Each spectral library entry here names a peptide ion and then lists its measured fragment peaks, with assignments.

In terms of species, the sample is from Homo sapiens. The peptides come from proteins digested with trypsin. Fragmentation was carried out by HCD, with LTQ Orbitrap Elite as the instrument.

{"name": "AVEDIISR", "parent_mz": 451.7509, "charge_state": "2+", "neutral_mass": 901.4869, "mass": [120.081, 129.102, 130.086, 136.075, 143.118, 143.128, 143.133, 147.112, 158.092, 171.113, 173.128, 175.119, 195.040, 199.178, 200.138, 201.123, 217.081, 218.150, 227.065, 229.118, 232.110, 245.076, 245.124, 251.101, 262.150, 268.091, 286.101, 340.146, 344.144, 357.224, 358.158, 358.208, 367.158, 375.180, 375.235, 395.153, 407.229, 415.182, 425.243, 470.303, 488.319, 491.260, 494.476, 590.332, 603.345, 674.407, 701.335, 714.376, 732.388, 745.438, 790.423, 810.457, 831.454], "h": [1, 6, 2, 4, 96, 1, 1, 4, 2, 28, 3, 14, 2, 1, 1, 7, 1, 2, 2, 3, 1, 6, 4, 2, 13, 2, 1, 2, 2, 1, 7, 2, 3, 2, 20, 1, 1, 4, 2, 1, 34, 5, 1, 4, 40, 2, 2, 14, 100, 1, 2, 1, 3], "ann": ["", "", "", "", "a2", "", "", "", "y1-NH3", "b2", "int(IS-CO)", "y1", "", "", "", "int(IS)", "int(ED-CO)", "", "int(ED-H2O)", "int(VE)", "", "int(ED)", "y2-NH3", "", "y2", "", "", "", "int(VED)", "y3-H2O", "int(EDI)", "y3-NH3", "", "", "y3", "", "y7-H2O++", "b4", "", "y4-H2O", "y4", "", "", "", "y5", "", "", "y6-H2O", "y6", "", "", "", "y7"]}
Assignment confidence: 99%

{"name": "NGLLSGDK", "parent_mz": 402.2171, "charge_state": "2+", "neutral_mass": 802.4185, "mass": [120.080, 127.049, 129.102, 130.086, 133.043, 136.075, 141.102, 142.086, 143.082, 144.076, 147.113, 157.133, 158.092, 159.092, 172.071, 173.056, 173.128, 175.119, 185.128, 186.125, 187.088, 187.107, 201.124, 211.144, 223.108, 226.118, 232.140, 240.133, 242.185, 246.124, 247.108, 251.102, 256.165, 260.088, 260.196, 262.142, 272.174, 285.155, 289.133, 307.144, 319.161, 331.231, 347.167, 361.218, 406.194, 432.257, 461.245, 473.283, 487.223, 501.265, 504.250, 511.231, 519.278, 545.341, 588.309, 618.342, 632.361, 647.328, 660.346, 673.308, 674.299, 689.384, 690.365, 699.365], "h": [33, 11, 70, 40, 14, 21, 31, 11, 17, 12, 100, 24, 11, 11, 33, 8, 14, 42, 14, 10, 11, 81, 12, 14, 16, 10, 31, 18, 9, 11, 37, 12, 17, 8, 87, 12, 15, 18, 7, 22, 18, 17, 16, 14, 65, 40, 17, 17, 27, 8, 18, 18, 92, 12, 56, 10, 22, 14, 19, 17, 9, 35, 13, 13], "ann": ["", "", "y1-H2O", "y1-NH3", "", "", "", "", "", "a2", "y1", "", "", "", "b2", "", "", "", "", "", "", "", "", "", "", "", "", "", "", "", "", "", "", "int(SGD)", "", "y2", "", "b3", "", "", "y3", "", "", "", "y4", "", "", "", "", "y5-H2O", "", "", "y5", "", "", "", "y6", "", "", "", "", "y7", "", ""]}
Assignment confidence: 99%

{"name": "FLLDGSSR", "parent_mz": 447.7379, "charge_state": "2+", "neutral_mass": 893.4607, "mass": [120.081, 141.744, 233.164, 261.158, 314.774, 406.202, 521.229, 523.833, 634.314, 747.387, 821.766], "h": [97, 12, 60, 16, 14, 45, 52, 13, 100, 20, 12], "ann": ["imm. F", "", "a2", "b2", "", "y4", "y5", "", "y6", "y7", ""]}
Assignment confidence: 99%